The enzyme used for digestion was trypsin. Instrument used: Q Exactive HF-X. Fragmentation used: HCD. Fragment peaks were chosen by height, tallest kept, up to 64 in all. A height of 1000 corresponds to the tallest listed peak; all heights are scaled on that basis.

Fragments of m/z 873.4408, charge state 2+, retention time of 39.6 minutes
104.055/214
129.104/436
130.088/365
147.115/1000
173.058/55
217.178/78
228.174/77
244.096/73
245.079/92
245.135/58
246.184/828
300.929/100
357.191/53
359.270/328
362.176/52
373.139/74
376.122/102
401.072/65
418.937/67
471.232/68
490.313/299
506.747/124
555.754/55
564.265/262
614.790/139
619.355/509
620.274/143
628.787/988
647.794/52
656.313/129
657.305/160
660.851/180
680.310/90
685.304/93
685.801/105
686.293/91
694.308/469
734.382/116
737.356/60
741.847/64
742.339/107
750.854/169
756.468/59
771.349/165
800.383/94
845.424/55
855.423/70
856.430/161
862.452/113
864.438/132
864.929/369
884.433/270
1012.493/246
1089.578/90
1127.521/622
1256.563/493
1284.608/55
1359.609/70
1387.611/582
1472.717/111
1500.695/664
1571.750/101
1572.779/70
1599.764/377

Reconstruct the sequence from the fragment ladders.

The neutral mass is 1744.867 Da for the 2+ precursor at m/z 873.4408.

With water plus a proton (19.018) as the starting point, the y ladder from the C-terminus reads:
y1 147.115: +128.097 = K
y2 246.184: +99.069 = V
y3 359.270: +113.086 = L/I
y4 490.313: +131.043 = M
y5 619.355: +129.042 = E
y6 734.382: +115.027 = D
y7 862.452: +128.070 = Q
y9 1089.578: +227.126 = a gap, perhaps A + R, or L/I + N, or Q + V
From: last y ion; to: whole peptide (MH+); difference: 656.30 = a stretch of undetermined residues

b series, read from the N-terminus, beginning at a proton (1.007):
b 357.191: +356.184 = a stretch of undetermined residues
b 471.232: +114.041 = N
b 657.305: +186.073 = a gap, perhaps W, or A + D, or E + G
b 771.349: +114.044 = N
b 884.433: +113.084 = L/I
b 1012.493: +128.060 = Q
b 1127.521: +115.028 = D
b 1256.563: +129.042 = E
b 1387.611: +131.048 = M
b 1500.695: +113.084 = L/I
b 1599.764: +99.069 = V
From: last b ion; to: whole peptide (MH+ - H2O); difference: 128.10 = K

Result: [356.184 Da]N[186.073 Da]NLQDEMLVK, incomplete where a mass is shown. Each L may be isoleucine.

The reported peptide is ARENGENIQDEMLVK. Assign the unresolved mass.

The gap of 356.184 is ARE, calculated 356.181.
The gap of 186.073 is GE, calculated 186.064.
The peptide's calculated mass is 1744.841 Da.

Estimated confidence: very high, 99%
Marked peaks:
| m/z | ion |
|---|---|
| 147.115 | y1 |
| 628.787 | b11^2 |
| 246.184 | y2 |
| 1500.695 | b13 |
| 1127.521 | b10 |
| 1387.611 | b12 |
| 619.355 | y5 |
| 1256.563 | b11 |
| 694.308 | b12^2 |
| 129.104 | y1-18 |
| 1599.764 | b14 |
| 864.929 | prec-17^2 |
| 130.088 | y1-17 |
| 359.270 | y3 |
| 490.313 | y4 |
| 884.433 | b8 |
| 564.265 | b10^2 |
| 1012.493 | b9 |
| 104.055 | Imm-M |
| 750.854 | b13^2 |
| 771.349 | b7 |
| 657.305 | b6 |
| 620.274 | b11-17^2 |
| 864.438 | prec-18^2 |
| 506.747 | b9^2 |
| 734.382 | y6 |
| 862.452 | y7 |
| 742.339 | b13-17^2 |
| 685.801 | b12-17^2 |
| 376.122 | internal DEM |
| 800.383 | b14^2 |
| 685.304 | b12-18^2 |
| 245.079 | internal DE |
| 1089.578 | y9 |
| 228.174 | y2-18 |
| 373.139 | internal QDE |
| 244.096 | internal EN |
| 1359.609 | a12 |
| 471.232 | b4 |
| 741.847 | b13-18^2 |
| 245.135 | internal ML |
| 845.424 | y7-17 |
| 555.754 | b10-17^2 |
| 357.191 | b3 |